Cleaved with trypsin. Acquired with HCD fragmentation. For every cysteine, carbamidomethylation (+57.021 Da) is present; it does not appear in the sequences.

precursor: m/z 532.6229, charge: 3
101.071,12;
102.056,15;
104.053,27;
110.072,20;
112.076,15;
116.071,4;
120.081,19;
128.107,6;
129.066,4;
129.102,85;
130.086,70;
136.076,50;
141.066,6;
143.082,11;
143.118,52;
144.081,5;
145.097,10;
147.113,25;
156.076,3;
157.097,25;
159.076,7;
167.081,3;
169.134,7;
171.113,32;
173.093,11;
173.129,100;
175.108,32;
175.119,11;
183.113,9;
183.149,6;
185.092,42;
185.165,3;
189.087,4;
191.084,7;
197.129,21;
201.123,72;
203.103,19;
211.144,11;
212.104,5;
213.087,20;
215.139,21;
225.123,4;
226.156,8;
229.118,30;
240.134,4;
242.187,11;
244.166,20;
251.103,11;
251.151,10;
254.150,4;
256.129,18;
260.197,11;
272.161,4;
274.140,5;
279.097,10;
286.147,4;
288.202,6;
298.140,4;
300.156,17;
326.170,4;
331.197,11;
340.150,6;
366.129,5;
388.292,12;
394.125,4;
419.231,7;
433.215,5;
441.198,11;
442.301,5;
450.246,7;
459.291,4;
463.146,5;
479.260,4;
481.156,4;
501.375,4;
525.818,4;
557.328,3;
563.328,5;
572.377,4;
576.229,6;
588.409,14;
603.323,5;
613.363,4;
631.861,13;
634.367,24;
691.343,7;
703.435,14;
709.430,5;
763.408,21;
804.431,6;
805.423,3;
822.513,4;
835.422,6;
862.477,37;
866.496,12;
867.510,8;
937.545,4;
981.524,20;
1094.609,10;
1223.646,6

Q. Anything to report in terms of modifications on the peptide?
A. No modification to report.

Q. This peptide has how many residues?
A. Its length is 14 residues.

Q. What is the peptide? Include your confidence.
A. TTAVEIDYDSLKLK
Chance of being right: 99%

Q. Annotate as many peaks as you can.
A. y1 at 147.113 | y2 at 260.197 | y3 at 388.292 | y4 at 501.375 | y5 at 588.409 | y6 at 703.435 | y7 at 866.496 | y8 at 981.524 | y9 at 1094.609 | y10 at 1223.646 | b2 at 203.103 | b3 at 274.140 | y1-H2O at 129.102 | y1-NH3 at 130.086 | y2-H2O at 242.187 | y10-H2O++ at 603.323 | b2-H2O at 185.092 | b3-H2O at 256.129 | a2 at 175.108 | int(TAV-H2O) at 254.150 | int(TAV) at 272.161 | int(AVE) at 300.156 | int(YDS) at 366.129 | int(DYD) at 394.125 | int(SLKL) at 442.301 | int(DYDS) at 481.156 | imm. E at 102.056 | imm. Y at 136.076

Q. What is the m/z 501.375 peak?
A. It is y4 at m/z 501.375: the last 4 residues (LKLK), charge 1+.

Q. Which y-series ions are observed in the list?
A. y1, y2, y3, y4, y5, y6, y7, y8, y9 and y10.

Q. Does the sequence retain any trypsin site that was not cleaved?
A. 1 left uncut: after K12.